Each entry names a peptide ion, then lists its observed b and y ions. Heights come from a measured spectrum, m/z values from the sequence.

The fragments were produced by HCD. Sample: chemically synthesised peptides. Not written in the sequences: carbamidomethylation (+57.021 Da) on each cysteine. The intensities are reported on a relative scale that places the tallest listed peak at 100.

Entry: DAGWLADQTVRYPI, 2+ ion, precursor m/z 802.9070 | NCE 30
187.071 8 b2
229.155 71 y2
244.093 5 b3
392.218 20 y3
430.172 48 b4
543.256 20 b5
548.319 31 y4
614.293 10 b6
647.388 15 y5
748.435 20 y6
876.494 39 y7
991.521 50 y8
1062.558 100 y9
1175.642 66 y10
1213.596 19 b11
1376.659 19 b12

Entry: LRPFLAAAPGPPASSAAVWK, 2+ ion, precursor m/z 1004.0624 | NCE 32
147.113 20 y1
270.192 16 b2
333.192 100 y2
432.261 22 y3
497.795 4 b10++
503.298 13 y4
546.322 11 b11++
574.335 4 y5
594.848 2 b12++
627.398 7 b5
630.367 9 b13++
661.367 7 y6
673.883 9 b14++
698.435 7 b6
717.399 9 b15++
748.399 4 y7
752.917 22 b16++
769.472 22 b7
788.436 36 b17++
837.970 11 b18++
840.509 96 b8
916.489 4 y9
931.010 7 b19++
937.562 2 b9
994.583 31 b10
1013.541 9 y10
1070.563 2 y11
1091.636 4 b11
1167.616 27 y12
1238.653 4 y13
1259.726 9 b13
1346.758 4 b14
1433.790 4 b15
1504.827 9 b16
1575.864 18 b17
1674.933 40 b18
1737.932 4 y18
1861.012 4 b19

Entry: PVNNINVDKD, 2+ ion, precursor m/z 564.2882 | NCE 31
197.128 53 b2
262.140 33 y2
311.171 29 b3
377.167 29 y3
425.214 29 b4
538.298 14 b5
590.278 34 y5
652.341 17 b6
703.362 13 y6
751.410 13 b7
817.405 13 y7
866.437 13 b8
931.448 100 y8
1030.516 39 y9

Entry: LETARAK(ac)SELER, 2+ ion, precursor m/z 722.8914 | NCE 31
175.119 65 y1
243.134 21 b2
304.162 3 y2
344.182 4 b3
417.246 30 y3
514.772 8 b9++
551.304 4 y9++
571.320 14 b5
601.828 100 y10++
633.320 14 y5
635.836 2 b11++
666.349 3 y11++
803.426 14 y6
812.462 9 b7
874.463 33 y7
899.495 8 b8
1028.537 51 b9
1141.621 16 b10
1270.664 53 b11

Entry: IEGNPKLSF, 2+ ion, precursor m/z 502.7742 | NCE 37
166.086 63 y1
243.134 65 b2
253.118 21 y2
296.179 3 y5++
300.155 14 b3
366.202 6 y3
414.198 6 b4
494.297 13 y4
591.350 100 y5
639.346 31 b6
762.414 25 y7
891.457 21 y8

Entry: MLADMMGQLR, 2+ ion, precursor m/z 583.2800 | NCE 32
175.119 7 y1
245.132 46 b2
288.203 4 y2
316.169 10 b3
368.186 1 y6++
416.262 2 y3
431.196 9 b4
473.283 30 y4
562.236 2 b5
604.324 30 y5
735.364 36 y6
850.391 39 y7
921.428 100 y8
1034.512 13 y9

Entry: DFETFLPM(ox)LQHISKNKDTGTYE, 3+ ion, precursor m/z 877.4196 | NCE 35
148.060 15 y1
263.103 100 b2
311.124 24 y2
392.145 41 b3
412.171 3 y3
469.193 2 y4
493.193 26 b4
570.241 9 y5
628.312 2 y11++
640.261 7 b5
685.268 2 y6
696.841 5 y12++
753.345 2 b6
760.871 2 y13++
813.362 8 y7
817.413 9 y14++
852.427 3 b14++
890.930 6 y15++
927.405 8 y8
939.457 91 y16++
995.999 20 y17++
1055.500 3 y9
1069.533 13 y18++
1120.057 8 y19++
1142.532 17 y10
1184.578 6 y20++
1255.616 6 y11
1392.675 8 y12

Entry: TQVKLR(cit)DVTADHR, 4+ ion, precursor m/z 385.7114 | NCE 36
156.593 6 y2++
175.119 25 y1
214.106 3 y3++
230.114 9 b2
249.625 5 y4++
300.148 7 y5++
312.178 100 y2
427.205 12 y3
498.242 17 y4
570.361 2 b5
599.290 25 y5
698.358 4 y6
813.385 8 y7

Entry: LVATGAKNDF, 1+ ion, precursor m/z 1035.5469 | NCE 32
213.160 55 b2
281.113 5 y2
284.197 33 b3
385.245 10 b4
395.156 13 y3
442.266 24 b5
513.303 25 b6
523.251 100 y4
594.288 26 y5
641.398 10 b7
651.310 39 y6
752.357 35 y7
755.441 26 b8
823.394 37 y8
870.468 27 b9
922.463 6 y9

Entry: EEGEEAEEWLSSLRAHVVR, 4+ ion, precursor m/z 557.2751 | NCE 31
175.119 7 y1
259.092 9 b2
316.114 8 b3
373.256 2 y3
379.900 3 y10+++
425.772 2 y7++
441.926 2 y11+++
445.157 2 b4
469.288 15 y8++
512.804 100 y9++
551.634 1 y14+++
569.346 71 y10++
574.199 3 b5
645.236 5 b6
662.386 46 y11++
726.907 31 y12++
774.279 4 b7
791.428 17 y13++
826.947 11 y14++
891.468 6 y15++
903.321 4 b8
1089.401 1 b9

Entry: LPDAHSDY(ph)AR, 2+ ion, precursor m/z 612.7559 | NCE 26
175.119 2 y1
211.144 4 b2
246.156 1 y2
326.171 7 b3
397.208 8 b4
414.655 8 y6++
450.174 19 y7++
489.186 7 y3
507.687 28 y8++
534.267 10 b5
556.214 100 y9++
621.299 1 b6
691.245 22 y5
736.326 4 b7
828.304 16 y6
899.341 9 y7
1014.368 14 y8
1111.420 3 y9